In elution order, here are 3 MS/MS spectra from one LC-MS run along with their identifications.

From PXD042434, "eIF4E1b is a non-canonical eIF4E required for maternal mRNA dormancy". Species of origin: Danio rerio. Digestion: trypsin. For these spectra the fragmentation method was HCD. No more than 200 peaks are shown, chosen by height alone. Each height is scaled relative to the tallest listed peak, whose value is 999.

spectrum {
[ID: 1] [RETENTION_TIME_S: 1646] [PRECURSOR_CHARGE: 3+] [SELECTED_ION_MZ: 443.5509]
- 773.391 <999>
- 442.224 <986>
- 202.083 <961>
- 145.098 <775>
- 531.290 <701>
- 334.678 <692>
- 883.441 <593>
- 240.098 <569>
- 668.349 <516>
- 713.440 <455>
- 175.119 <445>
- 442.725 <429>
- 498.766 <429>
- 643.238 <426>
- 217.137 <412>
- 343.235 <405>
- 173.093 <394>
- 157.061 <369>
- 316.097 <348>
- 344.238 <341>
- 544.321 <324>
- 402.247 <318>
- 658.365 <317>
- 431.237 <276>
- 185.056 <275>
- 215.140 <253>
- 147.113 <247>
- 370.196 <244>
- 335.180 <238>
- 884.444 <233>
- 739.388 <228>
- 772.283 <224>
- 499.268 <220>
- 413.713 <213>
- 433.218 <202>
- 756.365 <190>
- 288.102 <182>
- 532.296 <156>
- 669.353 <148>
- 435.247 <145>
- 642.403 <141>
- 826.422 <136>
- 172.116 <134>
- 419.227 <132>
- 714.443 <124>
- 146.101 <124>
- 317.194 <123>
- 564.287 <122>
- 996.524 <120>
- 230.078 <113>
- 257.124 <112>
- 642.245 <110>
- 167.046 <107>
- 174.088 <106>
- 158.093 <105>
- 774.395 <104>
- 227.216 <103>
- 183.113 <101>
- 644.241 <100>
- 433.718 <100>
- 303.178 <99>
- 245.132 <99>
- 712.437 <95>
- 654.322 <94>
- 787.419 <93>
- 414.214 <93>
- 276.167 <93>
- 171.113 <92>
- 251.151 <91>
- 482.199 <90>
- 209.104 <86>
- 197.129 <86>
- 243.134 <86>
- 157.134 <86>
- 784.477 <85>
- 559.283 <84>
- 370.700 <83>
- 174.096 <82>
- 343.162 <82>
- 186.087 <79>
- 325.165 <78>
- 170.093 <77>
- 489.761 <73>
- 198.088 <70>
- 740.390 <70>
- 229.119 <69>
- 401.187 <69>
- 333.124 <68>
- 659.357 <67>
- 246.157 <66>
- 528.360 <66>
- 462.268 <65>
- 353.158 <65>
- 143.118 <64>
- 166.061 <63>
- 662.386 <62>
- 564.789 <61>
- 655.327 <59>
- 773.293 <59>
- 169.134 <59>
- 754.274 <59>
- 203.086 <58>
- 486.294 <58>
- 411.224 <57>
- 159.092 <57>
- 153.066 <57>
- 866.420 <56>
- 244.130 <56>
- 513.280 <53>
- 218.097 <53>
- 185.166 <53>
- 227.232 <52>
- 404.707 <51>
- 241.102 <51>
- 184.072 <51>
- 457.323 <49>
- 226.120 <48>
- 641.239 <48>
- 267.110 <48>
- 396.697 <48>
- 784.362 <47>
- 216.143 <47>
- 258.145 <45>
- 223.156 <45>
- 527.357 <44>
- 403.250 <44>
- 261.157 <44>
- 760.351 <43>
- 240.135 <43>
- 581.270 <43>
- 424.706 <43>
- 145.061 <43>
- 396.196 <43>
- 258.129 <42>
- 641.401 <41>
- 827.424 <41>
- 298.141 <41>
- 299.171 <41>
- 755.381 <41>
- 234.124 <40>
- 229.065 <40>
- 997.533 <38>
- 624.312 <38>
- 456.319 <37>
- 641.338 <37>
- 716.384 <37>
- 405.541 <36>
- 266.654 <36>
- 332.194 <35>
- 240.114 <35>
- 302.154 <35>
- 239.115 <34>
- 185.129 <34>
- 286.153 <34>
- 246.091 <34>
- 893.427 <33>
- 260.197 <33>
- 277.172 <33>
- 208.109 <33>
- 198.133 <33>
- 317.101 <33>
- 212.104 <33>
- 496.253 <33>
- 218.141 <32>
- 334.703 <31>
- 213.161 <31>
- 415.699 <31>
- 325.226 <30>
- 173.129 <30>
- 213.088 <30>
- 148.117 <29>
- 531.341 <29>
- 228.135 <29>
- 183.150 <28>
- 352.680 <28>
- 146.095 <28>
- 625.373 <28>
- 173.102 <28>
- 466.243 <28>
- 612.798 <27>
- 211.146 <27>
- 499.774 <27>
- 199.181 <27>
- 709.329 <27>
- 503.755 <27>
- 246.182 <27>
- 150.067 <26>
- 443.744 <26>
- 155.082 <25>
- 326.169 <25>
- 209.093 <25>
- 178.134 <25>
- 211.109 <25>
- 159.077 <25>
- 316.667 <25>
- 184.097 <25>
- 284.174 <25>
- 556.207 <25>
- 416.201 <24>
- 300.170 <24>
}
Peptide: SNMLGSAHEVQR (prob. 0.99)
Mods: none | Organism: Danio rerio
Fragment annotation: 175.119 [y1+ +R]; 303.178 [y2+ +Q]; 402.247 [y3+ +V]; 531.290 [y4+ +E]; 668.349 [y5+ +H]; 334.678 [y5++]; 739.388 [y6+ +A]; 370.196 [y6++]; 826.422 [y7+ +S]; 413.713 [y7++]; 883.441 [y8+ +G]; 996.524 [y9+ +L]; 498.766 [y9++]; 564.287 [y10++ +M]; 202.083 [b2+ +SN]; 333.124 [b3+ +M]; 158.093 [y1-NH3+]; 286.153 [y2-NH3+]; 513.280 [y4-H2O+]; 404.707 [y7-H2O++]; 866.420 [y8-NH3+]; 433.218 [y8-H2O++]; 489.761 [y9-H2O++]; 612.798 [y11-NH3++]; 184.072 [b2-H2O+]; 185.056 [b2-NH3+]; 316.097 [b3-NH3+]; 174.088 [a2+]; 240.135 [internal LGS-H2O]; 258.145 [internal LGS]; 302.154 [internal MLG]; 353.158 [internal GSAH]; 416.201 [internal NMLG]; 203.086 [b2+ isotope]; 317.101 [b3-NH3+ isotope]; 335.180 [y5++ isotope]; 370.700 [y6++ isotope]; 403.250 [y3+ isotope]; 414.214 [y7++ isotope]; 433.718 [y8-H2O++ isotope]; 499.268 [y9++ isotope]; 499.774 [y9++ 2nd isotope]; 532.296 [y4+ isotope]; 564.789 [y10++ isotope]; 669.353 [y5+ isotope]; 740.390 [y6+ isotope]; 827.424 [y7+ isotope]; 884.444 [y8+ isotope]; 997.533 [y9+ isotope]
Probable co-eluting peptide: TAANALPVK (2+, m/z 442.76): 147.113 [y1+]; 173.093 [b2+]; 244.130 [b3+]; 246.182 [y2+]; 343.235 [y3+]; 456.319 [y4+]; 527.357 [y5+]; 641.401 [y6+]; 712.437 [y7+]

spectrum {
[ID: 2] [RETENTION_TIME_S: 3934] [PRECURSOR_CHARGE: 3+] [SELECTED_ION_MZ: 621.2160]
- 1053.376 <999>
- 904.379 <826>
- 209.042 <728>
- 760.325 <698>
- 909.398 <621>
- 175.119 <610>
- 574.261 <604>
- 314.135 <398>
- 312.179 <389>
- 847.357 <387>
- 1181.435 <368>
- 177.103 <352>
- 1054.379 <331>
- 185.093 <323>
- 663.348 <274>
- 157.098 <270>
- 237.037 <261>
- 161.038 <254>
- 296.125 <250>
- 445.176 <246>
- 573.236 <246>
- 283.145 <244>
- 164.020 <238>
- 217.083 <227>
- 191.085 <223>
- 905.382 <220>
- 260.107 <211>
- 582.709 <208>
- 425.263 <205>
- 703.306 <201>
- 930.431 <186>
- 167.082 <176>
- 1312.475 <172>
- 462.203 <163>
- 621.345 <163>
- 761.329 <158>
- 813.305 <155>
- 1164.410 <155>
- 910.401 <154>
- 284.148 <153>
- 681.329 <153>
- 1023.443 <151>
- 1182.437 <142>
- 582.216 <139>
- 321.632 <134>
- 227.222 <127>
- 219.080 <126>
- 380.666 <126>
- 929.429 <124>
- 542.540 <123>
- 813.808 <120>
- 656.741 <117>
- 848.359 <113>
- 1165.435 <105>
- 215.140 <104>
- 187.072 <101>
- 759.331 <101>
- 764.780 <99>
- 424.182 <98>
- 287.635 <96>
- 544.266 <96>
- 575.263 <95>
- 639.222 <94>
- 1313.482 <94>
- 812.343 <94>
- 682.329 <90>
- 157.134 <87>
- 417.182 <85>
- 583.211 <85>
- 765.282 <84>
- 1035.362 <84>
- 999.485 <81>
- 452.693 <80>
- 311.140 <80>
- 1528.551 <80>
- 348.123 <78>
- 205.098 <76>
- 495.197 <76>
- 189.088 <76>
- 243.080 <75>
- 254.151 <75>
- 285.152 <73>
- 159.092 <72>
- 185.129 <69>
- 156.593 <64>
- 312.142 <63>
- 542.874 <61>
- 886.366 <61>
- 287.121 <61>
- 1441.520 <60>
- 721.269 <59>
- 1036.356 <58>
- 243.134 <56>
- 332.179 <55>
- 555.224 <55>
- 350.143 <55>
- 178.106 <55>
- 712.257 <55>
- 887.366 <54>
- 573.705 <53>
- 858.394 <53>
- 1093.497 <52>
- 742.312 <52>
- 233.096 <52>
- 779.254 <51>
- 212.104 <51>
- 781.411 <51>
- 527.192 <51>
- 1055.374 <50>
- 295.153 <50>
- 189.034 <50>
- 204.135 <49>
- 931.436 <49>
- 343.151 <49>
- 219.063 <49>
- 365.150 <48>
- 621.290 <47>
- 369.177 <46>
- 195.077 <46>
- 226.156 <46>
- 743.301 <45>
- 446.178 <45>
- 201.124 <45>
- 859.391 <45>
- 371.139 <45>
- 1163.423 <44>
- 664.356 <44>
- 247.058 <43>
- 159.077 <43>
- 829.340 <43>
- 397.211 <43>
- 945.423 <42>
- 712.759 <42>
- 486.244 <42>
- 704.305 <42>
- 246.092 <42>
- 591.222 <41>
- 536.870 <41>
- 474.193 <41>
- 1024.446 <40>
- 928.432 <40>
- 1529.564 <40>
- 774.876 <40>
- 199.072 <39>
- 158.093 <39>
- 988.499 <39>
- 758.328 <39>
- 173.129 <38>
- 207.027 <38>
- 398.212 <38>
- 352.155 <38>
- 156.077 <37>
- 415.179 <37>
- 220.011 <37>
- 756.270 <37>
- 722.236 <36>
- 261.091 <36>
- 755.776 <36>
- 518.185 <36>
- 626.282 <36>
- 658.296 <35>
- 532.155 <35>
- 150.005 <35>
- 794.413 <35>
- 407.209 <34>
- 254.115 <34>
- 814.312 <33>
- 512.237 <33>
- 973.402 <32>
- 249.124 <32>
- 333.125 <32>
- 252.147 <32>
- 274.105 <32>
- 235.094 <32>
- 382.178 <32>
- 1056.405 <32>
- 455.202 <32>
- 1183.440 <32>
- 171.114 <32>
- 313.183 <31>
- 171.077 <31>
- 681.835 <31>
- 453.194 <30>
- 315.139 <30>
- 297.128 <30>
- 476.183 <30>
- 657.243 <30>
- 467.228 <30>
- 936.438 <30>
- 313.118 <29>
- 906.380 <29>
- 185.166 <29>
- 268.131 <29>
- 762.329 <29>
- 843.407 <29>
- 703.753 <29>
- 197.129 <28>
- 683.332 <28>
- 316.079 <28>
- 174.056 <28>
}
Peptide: C[+45.9877]SPSEMQC[+45.9877]GSGEC[+45.9877]IHR (prob. 0.90)
Organism: Danio rerio
Fragment annotation: 175.119 [y1+ +R]; 312.179 [y2+ +H]; 156.593 [y2++]; 425.263 [y3+ +I]; 574.261 [y4+ +C[+45.9877]]; 287.635 [y4++]; 703.306 [y5+ +E]; 352.155 [y5++]; 760.325 [y6+ +G]; 380.666 [y6++]; 847.357 [y7+ +S]; 424.182 [y7++]; 904.379 [y8+ +G]; 452.693 [y8++]; 1053.376 [y9+ +C[+45.9877]]; 527.192 [y9++]; 1181.435 [y10+ +Q]; 591.222 [y10++]; 1312.475 [y11+ +M]; 656.741 [y11++]; 1441.520 [y12+ +E]; 721.269 [y12++]; 1528.551 [y13+ +S]; 764.780 [y13++]; 813.305 [y14++ +P]; 542.540 [y14+++]; 237.037 [b2+ +C[+45.9877]S]; 158.093 [y1-NH3+]; 295.153 [y2-NH3+]; 343.151 [y5-H2O++]; 742.312 [y6-H2O+]; 743.301 [y6-NH3+]; 829.340 [y7-H2O+]; 415.179 [y7-H2O++]; 886.366 [y8-H2O+]; 1035.362 [y9-H2O+]; 518.185 [y9-H2O++]; 1163.423 [y10-H2O+]; 1164.410 [y10-NH3+]; 582.216 [y10-H2O++]; 582.709 [y10-NH3++]; 712.257 [y12-H2O++]; 755.776 [y13-H2O++]; 756.270 [y13-NH3++]; 316.079 [b3-H2O+]; 532.155 [b5-H2O+]; 209.042 [a2+]; 157.098 [internal SP-CO]; 159.077 [internal GE-CO]; 167.082 [internal SP-H2O]; 185.093 [internal SP]; 187.072 [internal GE]; 189.088 [internal SE-CO]; 199.072 [internal SE-H2O]; 207.027 [internal C[+45.9877]G]; 217.083 [internal SE]; 233.096 [internal EM-CO]; 243.080 [internal EM-H2O]; 260.107 [internal MQ]; 261.091 [internal EM]; 274.105 [internal SGE]; 296.125 [internal PSE-H2O]; 314.135 [internal PSE]; 348.123 [internal SEM]; 445.176 [internal PSEM]; 476.183 [internal SEMQ]; 573.236 [internal PSEMQ]; 722.236 [internal PSEMQC[+45.9877]]; 297.128 [internal PSE-H2O isotope]; 313.183 [y2+ isotope]; 315.139 [internal PSE isotope]; 446.178 [internal PSEM isotope]; 453.194 [y8++ isotope]; 542.874 [y14+++ isotope]; 575.263 [y4+ isotope]; 583.211 [y10-NH3++ isotope]; 657.243 [y11++ isotope]; 704.305 [y5+ isotope]; 712.759 [y12-H2O++ isotope]; 761.329 [y6+ isotope]; 762.329 [y6+ 2nd isotope]; 765.282 [y13++ isotope]; 813.808 [y14++ isotope]; 814.312 [y14++ 2nd isotope]; 848.359 [y7+ isotope]; 887.366 [y8-H2O+ isotope]; 905.382 [y8+ isotope]; 906.380 [y8+ 2nd isotope]; 1054.379 [y9+ isotope]; 1055.374 [y9+ 2nd isotope]; 1182.437 [y10+ isotope]; 1183.440 [y10+ 2nd isotope]; 1313.482 [y11+ isotope]; 1529.564 [y13+ isotope]

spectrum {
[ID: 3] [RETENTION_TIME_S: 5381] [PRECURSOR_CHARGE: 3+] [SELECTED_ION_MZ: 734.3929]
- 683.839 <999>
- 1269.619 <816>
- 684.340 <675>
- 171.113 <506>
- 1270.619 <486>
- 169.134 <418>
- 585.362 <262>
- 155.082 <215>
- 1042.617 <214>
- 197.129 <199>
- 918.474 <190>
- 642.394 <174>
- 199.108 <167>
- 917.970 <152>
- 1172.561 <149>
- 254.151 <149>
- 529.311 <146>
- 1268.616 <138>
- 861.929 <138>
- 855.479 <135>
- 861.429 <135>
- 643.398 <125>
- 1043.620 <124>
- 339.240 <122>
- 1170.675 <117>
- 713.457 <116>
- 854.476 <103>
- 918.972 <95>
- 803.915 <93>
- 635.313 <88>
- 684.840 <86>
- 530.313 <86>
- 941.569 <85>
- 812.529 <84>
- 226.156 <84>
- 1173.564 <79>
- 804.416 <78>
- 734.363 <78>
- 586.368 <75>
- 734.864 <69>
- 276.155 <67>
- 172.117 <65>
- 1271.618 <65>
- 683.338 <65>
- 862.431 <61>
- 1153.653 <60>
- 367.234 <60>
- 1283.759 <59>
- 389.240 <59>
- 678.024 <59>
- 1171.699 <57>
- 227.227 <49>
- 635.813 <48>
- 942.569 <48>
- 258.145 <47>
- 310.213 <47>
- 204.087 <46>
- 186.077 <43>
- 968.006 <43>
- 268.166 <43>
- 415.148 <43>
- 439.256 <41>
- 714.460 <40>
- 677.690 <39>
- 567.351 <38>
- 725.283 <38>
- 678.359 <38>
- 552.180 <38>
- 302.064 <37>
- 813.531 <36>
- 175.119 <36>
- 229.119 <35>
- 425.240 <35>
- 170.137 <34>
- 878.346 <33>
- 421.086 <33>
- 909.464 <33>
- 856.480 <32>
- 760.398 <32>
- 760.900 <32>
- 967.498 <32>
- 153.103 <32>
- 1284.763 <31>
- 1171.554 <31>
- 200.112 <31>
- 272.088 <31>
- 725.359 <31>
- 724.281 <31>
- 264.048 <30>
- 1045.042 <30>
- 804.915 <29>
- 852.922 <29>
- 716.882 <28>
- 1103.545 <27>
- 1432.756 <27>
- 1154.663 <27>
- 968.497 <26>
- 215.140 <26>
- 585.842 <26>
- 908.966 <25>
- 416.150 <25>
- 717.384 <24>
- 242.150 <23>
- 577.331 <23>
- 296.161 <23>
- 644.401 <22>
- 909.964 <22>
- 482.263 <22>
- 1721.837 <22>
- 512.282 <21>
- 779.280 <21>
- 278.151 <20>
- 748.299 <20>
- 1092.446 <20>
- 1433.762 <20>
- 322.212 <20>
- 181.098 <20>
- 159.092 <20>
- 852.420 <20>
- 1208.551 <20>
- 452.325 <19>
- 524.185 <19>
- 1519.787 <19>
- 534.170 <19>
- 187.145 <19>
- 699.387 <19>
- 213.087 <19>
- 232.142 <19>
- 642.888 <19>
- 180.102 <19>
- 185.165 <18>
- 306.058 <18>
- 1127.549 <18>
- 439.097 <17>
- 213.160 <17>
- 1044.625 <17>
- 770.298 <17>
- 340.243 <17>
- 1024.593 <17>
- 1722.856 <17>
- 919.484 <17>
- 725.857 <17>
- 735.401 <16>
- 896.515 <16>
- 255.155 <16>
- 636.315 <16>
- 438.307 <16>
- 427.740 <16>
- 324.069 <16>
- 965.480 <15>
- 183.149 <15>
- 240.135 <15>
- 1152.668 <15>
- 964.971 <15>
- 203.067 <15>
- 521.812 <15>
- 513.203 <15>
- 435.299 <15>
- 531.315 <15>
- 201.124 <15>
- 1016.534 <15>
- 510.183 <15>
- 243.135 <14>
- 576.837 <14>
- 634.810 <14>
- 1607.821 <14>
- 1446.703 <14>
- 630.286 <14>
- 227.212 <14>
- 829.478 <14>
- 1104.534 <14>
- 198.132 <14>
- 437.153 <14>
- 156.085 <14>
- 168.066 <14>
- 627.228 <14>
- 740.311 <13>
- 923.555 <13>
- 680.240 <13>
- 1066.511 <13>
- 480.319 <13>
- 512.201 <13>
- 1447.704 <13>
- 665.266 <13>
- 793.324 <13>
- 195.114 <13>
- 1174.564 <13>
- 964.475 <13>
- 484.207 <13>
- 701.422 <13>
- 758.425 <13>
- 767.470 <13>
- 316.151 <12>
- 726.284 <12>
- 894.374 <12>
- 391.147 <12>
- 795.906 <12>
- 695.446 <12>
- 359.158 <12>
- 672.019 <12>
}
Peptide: IGPVLDSSC[+45.9877]LQTEVKPVLEK (prob. 0.90)
Organism: Danio rerio
Fragment annotation: 276.155 [y2+ +EK]; 389.240 [y3+ +L]; 585.362 [y5+ +PV]; 713.457 [y6+ +K]; 812.529 [y7+ +V]; 941.569 [y8+ +E]; 1042.617 [y9+ +T]; 521.812 [y9++]; 1170.675 [y10+ +Q]; 585.842 [y10++]; 1283.759 [y11+ +L]; 1432.756 [y12+ +C[+45.9877]]; 716.882 [y12++]; 1519.787 [y13+ +S]; 760.398 [y13++]; 803.915 [y14++ +S]; 1721.837 [y15+ +D]; 861.429 [y15++]; 917.970 [y16++ +L]; 967.498 [y17++ +V]; 677.690 [y18+++ +P]; 171.113 [b2+ +IG]; 268.166 [b3+ +P]; 367.234 [b4+ +V]; 480.319 [b5+ +L]; 258.145 [y2-H2O+]; 567.351 [y5-H2O+]; 695.446 [y6-H2O+]; 923.555 [y8-H2O+]; 1152.668 [y10-H2O+]; 1153.653 [y10-NH3+]; 576.837 [y10-H2O++]; 852.420 [y15-H2O++]; 852.922 [y15-NH3++]; 908.966 [y16-H2O++]; 909.464 [y16-NH3++]; 153.103 [b2-H2O+]; 577.331 [b6-H2O+]; 339.240 [a4+]; 452.325 [a5+]; 254.151 [internal GPV]; 306.058 [internal SSC[+45.9877]-H2O]; 310.213 [internal PVL]; 316.151 [internal LDS]; 324.069 [internal SSC[+45.9877]]; 359.158 [internal QTE]; 391.147 [internal C[+45.9877]LQ]; 425.240 [internal PVLD]; 437.153 [internal SSC[+45.9877]L]; 438.307 [internal KPVL]; 439.097 [internal DSSC[+45.9877]]; 439.256 [internal PVLE]; 172.117 [b2+ isotope]; 255.155 [internal GPV isotope]; 340.243 [a4+ isotope]; 586.368 [y5+ isotope]; 678.024 [y18+++ isotope]; 678.359 [y18+++ 2nd isotope]; 714.460 [y6+ isotope]; 717.384 [y12++ isotope]; 760.900 [y13++ isotope]; 804.416 [y14++ isotope]; 804.915 [y14++ 2nd isotope]; 813.531 [y7+ isotope]; 861.929 [y15++ isotope]; 862.431 [y15++ 2nd isotope]; 909.964 [y16-NH3++ isotope]; 918.474 [y16++ isotope]; 918.972 [y16++ 2nd isotope]; 942.569 [y8+ isotope]; 968.006 [y17++ isotope]; 1043.620 [y9+ isotope]; 1044.625 [y9+ 2nd isotope]; 1154.663 [y10-NH3+ isotope]; 1284.763 [y11+ isotope]; 1433.762 [y12+ isotope]